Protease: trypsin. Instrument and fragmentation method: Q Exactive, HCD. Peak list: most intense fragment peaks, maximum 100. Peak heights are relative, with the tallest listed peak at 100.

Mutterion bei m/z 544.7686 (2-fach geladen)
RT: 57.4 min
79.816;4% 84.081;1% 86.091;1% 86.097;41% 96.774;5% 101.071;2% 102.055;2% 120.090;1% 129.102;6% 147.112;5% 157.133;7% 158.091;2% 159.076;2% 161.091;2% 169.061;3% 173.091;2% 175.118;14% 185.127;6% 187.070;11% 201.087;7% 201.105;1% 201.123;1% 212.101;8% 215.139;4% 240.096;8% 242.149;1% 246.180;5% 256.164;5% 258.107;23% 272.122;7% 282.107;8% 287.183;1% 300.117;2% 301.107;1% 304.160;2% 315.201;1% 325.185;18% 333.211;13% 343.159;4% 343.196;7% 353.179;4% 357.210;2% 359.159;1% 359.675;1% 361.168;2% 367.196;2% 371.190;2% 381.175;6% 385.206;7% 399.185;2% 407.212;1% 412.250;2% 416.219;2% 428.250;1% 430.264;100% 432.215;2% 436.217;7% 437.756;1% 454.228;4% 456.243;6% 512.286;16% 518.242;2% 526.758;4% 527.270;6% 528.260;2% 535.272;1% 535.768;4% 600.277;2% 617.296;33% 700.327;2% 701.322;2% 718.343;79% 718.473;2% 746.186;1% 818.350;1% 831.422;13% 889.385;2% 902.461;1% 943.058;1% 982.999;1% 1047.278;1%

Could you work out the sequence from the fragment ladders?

From precursor m/z 544.7686 and charge 2+, the neutral mass comes to 1087.523 Da.

y series read C-terminus first; origin at water plus a proton (19.018):
y1 175.118: +156.100 = R
y2 304.160: +129.042 = E
y3 432.215: +128.055 = Q
y5 617.296: +185.081 = possibly A + N, or G + Q
y6 718.343: +101.047 = T
y7 831.422: +113.079 = L/I
y8 902.461: +71.039 = A
Difference between MH+ and the last y ion: 186.07 = possibly W, or A + D, or E + G

b-ion ladder, read starting at the N-terminus, from a single proton (1.007):
b ion 187.070: +186.063 = possibly W, or A + D, or E + G
b ion 258.107: +71.037 = A
b ion 371.190: +113.083 = L/I

These singly charged ions give only part of the sequence: [gap 186.063]ALT[gap 185.081]QER. I and L are not distinguished.

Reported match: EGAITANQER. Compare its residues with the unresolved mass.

EG accounts for the 186.063 gap (calc. 186.064).
AN accounts for the 185.081 gap (calc. 185.080).
Calculated mass 1087.526 Da; observed 1087.523 Da.

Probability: 0.99
Peak labels:
  86.097 imm. L/I
  101.071 imm. Q
  102.055 a(1)
  157.133 internal-AI-28
  158.091 y(1)-17
  159.076 a(2)
  169.061 b(2)-18
  173.091 internal-TA
  175.118 y(1)
  185.127 internal-AI
  187.070 b(2)
  215.139 internal-IT
  240.096 b(3)-18
  242.149 internal-GAI
  258.107 b(3)
  304.160 y(2)
  343.196 a(4)
  353.179 b(4)-18
  357.210 internal-AITA
  359.675 y(6)^2
  371.190 b(4)
  407.212 y(7)-18^2
  416.219 y(7)^2
  432.215 y(3)
  454.228 b(5)-18
  617.296 y(5)
  700.327 y(6)-18
  701.322 y(6)-17
  718.343 y(6)
  831.422 y(7)
  902.461 y(8)